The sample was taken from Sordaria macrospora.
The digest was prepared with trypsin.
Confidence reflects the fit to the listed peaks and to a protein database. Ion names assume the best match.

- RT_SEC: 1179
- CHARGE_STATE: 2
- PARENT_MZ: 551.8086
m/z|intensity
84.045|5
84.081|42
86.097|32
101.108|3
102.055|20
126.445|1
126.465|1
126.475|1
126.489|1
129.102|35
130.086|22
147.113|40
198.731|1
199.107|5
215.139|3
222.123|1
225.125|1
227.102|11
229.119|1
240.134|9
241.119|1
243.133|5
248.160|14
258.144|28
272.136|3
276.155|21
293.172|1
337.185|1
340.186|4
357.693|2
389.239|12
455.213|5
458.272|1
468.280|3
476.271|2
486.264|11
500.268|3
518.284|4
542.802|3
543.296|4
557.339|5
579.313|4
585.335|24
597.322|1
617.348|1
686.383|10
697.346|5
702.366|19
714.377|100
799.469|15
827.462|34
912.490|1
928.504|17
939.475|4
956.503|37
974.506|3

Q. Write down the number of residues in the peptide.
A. Residue count: 9.

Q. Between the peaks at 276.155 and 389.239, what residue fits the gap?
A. Delta = 113.084; match: leucine or isoleucine (L/I) (residue mass 113.084).

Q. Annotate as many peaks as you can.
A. 84.045 imm(E-H2O); 84.081 imm(K-NH3); 86.097 imm(L/I); 101.108 imm(K); 102.055 imm(E); 129.102 y1-H2O; 130.086 y1-NH3; 147.113 y1; 215.139 internal TL; 225.125 internal EI-H2O; 229.119 internal VE; 243.133 internal EI; 258.144 y2-H2O; 272.136 b2; 276.155 y2; 293.172 b5++; 357.693 b6++; 389.239 y3; 458.272 a4; 486.264 b4; 500.268 y4-H2O; 518.284 y4; 542.802 precursor-H2O++; 543.296 precursor-NH3++; 557.339 a5; 585.335 b5; 617.348 y5; 686.383 a6; 697.346 b6-NH3; 714.377 b6; 799.469 a7; 827.462 b7; 928.504 y8-H2O; 939.475 b8-NH3; 956.503 b8

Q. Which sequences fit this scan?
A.
- RDTLVEIEK (confidence 99%)

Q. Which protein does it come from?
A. leucine--tRNA ligase (SMACR_08166, A0A8S8ZKG9), residues 30 to 38.

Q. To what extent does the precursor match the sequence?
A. The error is -0.3 ppm relative to the theoretical m/z of 551.8088.